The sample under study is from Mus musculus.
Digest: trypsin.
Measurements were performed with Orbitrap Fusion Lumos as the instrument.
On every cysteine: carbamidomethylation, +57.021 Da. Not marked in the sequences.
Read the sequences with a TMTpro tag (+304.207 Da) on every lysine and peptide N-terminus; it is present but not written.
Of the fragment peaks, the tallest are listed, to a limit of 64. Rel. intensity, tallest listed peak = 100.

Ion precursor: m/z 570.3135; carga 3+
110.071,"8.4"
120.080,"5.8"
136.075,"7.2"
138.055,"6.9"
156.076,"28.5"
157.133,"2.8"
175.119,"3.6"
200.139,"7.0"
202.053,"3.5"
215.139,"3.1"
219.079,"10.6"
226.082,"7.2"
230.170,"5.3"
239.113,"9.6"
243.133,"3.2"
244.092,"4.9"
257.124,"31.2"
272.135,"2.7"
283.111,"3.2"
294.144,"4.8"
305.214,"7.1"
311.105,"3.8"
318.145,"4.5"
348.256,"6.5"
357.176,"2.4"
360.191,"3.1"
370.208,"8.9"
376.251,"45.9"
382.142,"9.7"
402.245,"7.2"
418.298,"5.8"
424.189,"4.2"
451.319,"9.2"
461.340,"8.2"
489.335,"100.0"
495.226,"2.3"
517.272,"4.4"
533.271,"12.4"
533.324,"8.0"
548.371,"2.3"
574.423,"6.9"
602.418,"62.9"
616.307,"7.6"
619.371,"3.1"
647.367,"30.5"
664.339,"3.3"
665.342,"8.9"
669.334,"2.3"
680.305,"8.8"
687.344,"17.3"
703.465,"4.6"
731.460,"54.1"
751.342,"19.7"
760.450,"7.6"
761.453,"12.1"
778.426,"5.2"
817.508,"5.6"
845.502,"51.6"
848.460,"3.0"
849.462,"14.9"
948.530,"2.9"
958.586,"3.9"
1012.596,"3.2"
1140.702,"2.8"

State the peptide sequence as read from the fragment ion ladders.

The precursor appears at m/z 570.3135 with charge 3+; its neutral mass is 1707.919 Da.

y series from the C-terminal end, starting value H2O + H+ (19.018):
y1 156.076: +137.058 = H
y2 257.124: +101.048 = T
y3 370.208: +113.084 = L/I
y4 533.271: +163.063 = Y
y5 680.305: +147.034 = M(+15.99)
y6 751.342: +71.037 = A
Taking the last y ion from MH+ leaves 957.58 = an unassigned stretch

The b series is read from the N-terminus and starts from a proton (1.007):
b1 376.251: +375.244 = A with the terminal +304.21
b2 489.335: +113.084 = L/I
b3 602.418: +113.083 = L/I
b4 731.460: +129.042 = E
b5 845.502: +114.042 = N
b6 958.586: +113.084 = L/I

ALLENIAM(ox)YLTH matches; calculated mass 1707.919 Da. Telling L from I takes more than these masses.

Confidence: 0.99
Peak assignments:
110.07  Imm-H
136.08  Imm-Y
156.08  y_1
215.14  int LT
219.08  int AM(ox)
226.08  int EN-H2O
239.11  y_2-H2O
243.13  int LE
244.09  int EN
257.12  y_2
283.11  int M(ox)Y-CO
305.21  intact tag
311.11  int M(ox)Y
348.26  a_1
357.18  int LEN
370.21  y_3
376.25  b_1
382.14  int AM(ox)Y
424.19  int M(ox)YL
461.34  a_2
489.34  b_2
495.23  int IAM(ox)Y
533.27  y_4
574.42  a_3
602.42  b_3
616.31  y_5-CH4SO
680.31  y_5
687.34  y_6-CH4SO
703.47  a_4
731.46  b_4
751.34  y_6
817.51  a_5
845.50  b_5
958.59  b_6
1012.60  b_7-NH3